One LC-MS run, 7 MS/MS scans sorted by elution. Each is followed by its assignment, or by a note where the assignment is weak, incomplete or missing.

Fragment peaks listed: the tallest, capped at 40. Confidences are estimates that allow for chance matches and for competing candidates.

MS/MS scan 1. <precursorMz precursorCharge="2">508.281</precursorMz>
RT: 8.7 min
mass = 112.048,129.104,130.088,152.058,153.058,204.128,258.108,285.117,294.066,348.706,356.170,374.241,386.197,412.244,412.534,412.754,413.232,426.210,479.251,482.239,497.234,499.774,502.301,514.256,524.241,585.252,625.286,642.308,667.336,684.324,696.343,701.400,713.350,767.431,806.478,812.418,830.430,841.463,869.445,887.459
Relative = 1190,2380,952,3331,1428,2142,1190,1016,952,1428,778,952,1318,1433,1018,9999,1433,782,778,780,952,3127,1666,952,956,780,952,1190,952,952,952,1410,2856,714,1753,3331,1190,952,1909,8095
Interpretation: KGEAQQAVGK 99%
What each peak is: 130.088 (y1-NH3) | 258.108 (int. GEA) | 374.241 (y4) | 386.197 (b4) | 497.234 (b5-NH3) | 499.774 (prec-NH3^2) | 502.301 (y5) | 514.256 (b5) | 625.286 (b6-NH3) | 642.308 (b6) | 696.343 (b7-NH3) | 701.400 (y7) | 713.350 (b7) | 812.418 (b8) | 830.430 (y8) | 869.445 (b9) | 887.459 (y9)

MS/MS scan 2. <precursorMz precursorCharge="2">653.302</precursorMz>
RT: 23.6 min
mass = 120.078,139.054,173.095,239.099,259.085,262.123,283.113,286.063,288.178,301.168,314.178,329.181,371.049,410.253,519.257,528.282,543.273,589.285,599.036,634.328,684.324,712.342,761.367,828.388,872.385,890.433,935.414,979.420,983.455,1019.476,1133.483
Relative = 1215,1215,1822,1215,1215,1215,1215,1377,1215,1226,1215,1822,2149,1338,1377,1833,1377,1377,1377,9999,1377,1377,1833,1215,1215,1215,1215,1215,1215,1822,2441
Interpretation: TANEELEEQSR 90%
What each peak is: 173.095 (b2) | 519.257 (y4) | 890.433 (y7) | 1019.476 (y8)

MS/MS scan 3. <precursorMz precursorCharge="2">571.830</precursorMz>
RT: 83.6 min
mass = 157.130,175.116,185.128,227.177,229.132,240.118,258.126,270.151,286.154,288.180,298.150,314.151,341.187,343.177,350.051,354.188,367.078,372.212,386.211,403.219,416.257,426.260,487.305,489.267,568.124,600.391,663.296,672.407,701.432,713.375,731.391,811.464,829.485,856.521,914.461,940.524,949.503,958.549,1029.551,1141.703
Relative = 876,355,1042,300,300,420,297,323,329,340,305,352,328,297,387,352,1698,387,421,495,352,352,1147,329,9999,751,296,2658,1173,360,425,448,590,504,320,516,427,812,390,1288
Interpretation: LAEQTLAQLR 99%
What each peak is: 175.116 (y1) | 185.128 (b2) | 416.257 (y3) | 487.305 (y4) | 600.391 (y5) | 701.432 (y6) | 811.464 (y7-H2O) | 829.485 (y7) | 940.524 (y8-H2O) | 958.549 (y8) | 1029.551 (y9)

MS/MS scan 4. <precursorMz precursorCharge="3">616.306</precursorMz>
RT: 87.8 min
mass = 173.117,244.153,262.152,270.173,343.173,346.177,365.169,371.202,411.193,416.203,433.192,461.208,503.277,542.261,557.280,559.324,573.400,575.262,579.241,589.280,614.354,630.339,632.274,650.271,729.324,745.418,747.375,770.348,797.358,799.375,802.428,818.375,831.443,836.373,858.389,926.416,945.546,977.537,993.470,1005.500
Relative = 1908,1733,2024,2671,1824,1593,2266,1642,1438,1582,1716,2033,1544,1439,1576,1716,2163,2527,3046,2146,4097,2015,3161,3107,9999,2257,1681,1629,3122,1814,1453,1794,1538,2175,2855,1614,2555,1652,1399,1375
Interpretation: ELDGKIYGIEPGNDGNR 80%
What each peak is: 346.177 (y3) | 365.169 (y7^2) | 461.208 (y4) | 575.262 (y5) | 632.274 (y6) | 729.324 (y7)

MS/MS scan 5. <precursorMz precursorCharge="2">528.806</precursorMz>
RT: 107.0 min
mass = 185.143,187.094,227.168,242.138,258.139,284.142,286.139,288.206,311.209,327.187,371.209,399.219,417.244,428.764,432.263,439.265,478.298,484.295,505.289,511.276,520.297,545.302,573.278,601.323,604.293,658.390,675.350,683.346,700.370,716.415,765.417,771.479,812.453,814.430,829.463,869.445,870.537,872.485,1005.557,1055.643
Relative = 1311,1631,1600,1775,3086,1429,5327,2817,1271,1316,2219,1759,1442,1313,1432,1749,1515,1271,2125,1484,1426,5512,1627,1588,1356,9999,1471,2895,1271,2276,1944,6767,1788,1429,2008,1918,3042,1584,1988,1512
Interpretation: ADVILQELR 95%
What each peak is: 286.139 (b3) | 288.206 (y2) | 399.219 (b4) | 417.244 (y3) | 520.297 (prec-NH3^2) | 545.302 (y4) | 658.390 (y5) | 771.479 (y6) | 870.537 (y7)

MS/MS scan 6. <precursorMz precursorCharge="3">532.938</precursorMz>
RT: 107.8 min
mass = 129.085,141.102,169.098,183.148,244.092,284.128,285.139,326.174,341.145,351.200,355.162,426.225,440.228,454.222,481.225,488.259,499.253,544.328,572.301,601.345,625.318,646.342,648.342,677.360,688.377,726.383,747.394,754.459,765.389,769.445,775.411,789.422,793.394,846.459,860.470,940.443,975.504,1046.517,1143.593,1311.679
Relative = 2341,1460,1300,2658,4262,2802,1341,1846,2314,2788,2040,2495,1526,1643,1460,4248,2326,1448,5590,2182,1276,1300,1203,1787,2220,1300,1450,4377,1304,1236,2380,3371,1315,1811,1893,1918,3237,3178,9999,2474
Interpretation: unidentified

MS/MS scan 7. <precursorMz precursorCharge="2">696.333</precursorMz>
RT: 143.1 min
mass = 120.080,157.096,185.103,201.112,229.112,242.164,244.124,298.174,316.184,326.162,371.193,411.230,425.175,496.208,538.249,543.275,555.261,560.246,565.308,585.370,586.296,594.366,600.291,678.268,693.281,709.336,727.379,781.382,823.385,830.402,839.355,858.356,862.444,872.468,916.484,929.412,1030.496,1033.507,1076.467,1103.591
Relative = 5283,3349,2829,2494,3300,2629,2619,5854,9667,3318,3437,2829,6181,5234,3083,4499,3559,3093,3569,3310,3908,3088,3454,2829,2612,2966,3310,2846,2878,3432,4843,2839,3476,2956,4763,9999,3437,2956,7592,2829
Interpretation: ASHEASQFAFPSL 85%
What each peak is: 120.080 (Imm-F) | 298.174 (y3-H2O) | 316.184 (y3) | 425.175 (b4) | 496.208 (b5) | 693.281 (b7-H2O) | 858.356 (b8) | 929.412 (b9) | 1076.467 (b10)

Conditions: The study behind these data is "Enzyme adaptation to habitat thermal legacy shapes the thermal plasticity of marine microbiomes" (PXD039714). Experimental condition: organism: marine sediment microbial community; material: marine sediment proteome. The enzyme used for digestion was trypsin. MS/MS acquired on TripleTOF 5600.